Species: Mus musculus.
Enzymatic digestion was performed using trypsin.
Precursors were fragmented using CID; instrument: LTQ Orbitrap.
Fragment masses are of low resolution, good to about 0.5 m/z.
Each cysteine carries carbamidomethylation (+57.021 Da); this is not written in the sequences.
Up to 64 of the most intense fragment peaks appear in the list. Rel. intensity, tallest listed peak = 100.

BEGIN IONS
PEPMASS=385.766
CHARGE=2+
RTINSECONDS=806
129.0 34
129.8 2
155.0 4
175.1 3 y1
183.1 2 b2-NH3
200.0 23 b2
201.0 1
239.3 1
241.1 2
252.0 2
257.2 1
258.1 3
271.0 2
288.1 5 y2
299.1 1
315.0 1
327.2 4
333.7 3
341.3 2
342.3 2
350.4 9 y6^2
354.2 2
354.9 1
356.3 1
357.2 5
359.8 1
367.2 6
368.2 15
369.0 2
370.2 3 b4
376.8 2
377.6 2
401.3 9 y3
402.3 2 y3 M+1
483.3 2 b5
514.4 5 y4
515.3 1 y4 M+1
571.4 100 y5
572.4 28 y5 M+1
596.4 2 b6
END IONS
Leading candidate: AKGLILR
Certainty: near certain, 99%
Mods: none | Elemental formula: C35H67N11O8 | Cleavages seen: 6 of 6 | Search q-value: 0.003